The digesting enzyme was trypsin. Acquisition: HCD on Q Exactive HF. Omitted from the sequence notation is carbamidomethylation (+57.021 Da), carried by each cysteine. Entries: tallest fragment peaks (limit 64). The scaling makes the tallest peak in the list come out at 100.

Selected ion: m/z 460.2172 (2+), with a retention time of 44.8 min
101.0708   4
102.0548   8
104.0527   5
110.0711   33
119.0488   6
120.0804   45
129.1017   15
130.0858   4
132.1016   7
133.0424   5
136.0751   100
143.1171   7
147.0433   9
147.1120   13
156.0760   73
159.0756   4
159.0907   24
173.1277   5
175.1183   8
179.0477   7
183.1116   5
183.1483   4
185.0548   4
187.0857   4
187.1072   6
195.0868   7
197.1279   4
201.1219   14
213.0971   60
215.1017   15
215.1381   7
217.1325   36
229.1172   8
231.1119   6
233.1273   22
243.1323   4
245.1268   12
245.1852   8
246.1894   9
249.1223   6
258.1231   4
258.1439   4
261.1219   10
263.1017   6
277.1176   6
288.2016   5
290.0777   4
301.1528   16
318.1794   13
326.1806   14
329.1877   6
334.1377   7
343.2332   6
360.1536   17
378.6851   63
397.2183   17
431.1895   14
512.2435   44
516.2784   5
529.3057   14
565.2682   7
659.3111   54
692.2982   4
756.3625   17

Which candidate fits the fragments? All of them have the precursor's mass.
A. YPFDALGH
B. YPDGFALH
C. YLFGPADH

YPFDALGH, candidate A. Matches among the b and y ions: 9 for A, 5 for B and 3 for C.

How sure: 0.99
Explained peaks: imm H = 110.0711 | imm F = 120.0804 | imm Y = 136.0751 | y(1) = 156.0760 | y(2)-18 = 195.0868 | y(2) = 213.0971 | int. PF-28 = 217.1325 | a(2) = 233.1273 | int. PF = 245.1268 | b(2) = 261.1219 | int. FD = 263.1017 | y(3) = 326.1806 | int. FDA = 334.1377 | int. PFD = 360.1536 | y(7)^2 = 378.6851 | y(4) = 397.2183 | int. PFDA = 431.1895 | y(5) = 512.2435 | y(6) = 659.3111 | y(7) = 756.3625